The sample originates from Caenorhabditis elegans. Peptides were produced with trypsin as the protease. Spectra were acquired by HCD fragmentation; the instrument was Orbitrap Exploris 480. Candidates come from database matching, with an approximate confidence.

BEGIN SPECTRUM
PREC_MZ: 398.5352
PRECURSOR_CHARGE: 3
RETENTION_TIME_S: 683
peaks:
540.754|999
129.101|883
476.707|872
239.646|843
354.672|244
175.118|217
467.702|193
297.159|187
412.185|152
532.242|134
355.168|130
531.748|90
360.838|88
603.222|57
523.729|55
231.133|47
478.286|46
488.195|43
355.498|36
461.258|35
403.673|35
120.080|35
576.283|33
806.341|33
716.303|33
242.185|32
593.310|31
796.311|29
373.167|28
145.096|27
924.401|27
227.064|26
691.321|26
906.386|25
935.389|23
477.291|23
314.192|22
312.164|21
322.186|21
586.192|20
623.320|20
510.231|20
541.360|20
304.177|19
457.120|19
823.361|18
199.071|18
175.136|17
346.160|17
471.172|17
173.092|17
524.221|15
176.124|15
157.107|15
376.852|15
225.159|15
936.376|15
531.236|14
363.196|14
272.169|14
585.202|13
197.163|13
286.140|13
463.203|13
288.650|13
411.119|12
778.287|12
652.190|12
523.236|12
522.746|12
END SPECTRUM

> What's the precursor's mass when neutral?
The calculation (m/z − 1.00728) × 3 returns 1192.584 Da.

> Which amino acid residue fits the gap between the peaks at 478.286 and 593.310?
The difference is 115.024, which corresponds to aspartate (D), residue mass 115.027.

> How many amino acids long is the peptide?
Its length is 9 residues.

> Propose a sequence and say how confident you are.
IKEDDDFRR
Confidence in the match: 99%
Next best: none in contention

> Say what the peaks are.
120.080: immonium F
157.107: y1-H2O
175.118: y1
225.159: b2-NH3
231.133: y3-NH3²⁺
239.646: y3²⁺
242.185: b2
288.650: y4-NH3²⁺
297.159: y4²⁺
304.177: FR internal
314.192: y2-NH3
346.160: y5-NH3²⁺
354.672: y5²⁺
360.838: y8³⁺
373.167: KED internal
403.673: y6-NH3²⁺
412.185: y6²⁺
461.258: y3-NH3
467.702: y7-H2O²⁺
476.707: y7²⁺
478.286: y3
488.195: KEDD internal
531.748: y8-H2O²⁺
532.242: y8-NH3²⁺
540.754: y8²⁺
576.283: y4-NH3
593.310: y4
716.303: b6
806.341: y6-NH3
823.361: y6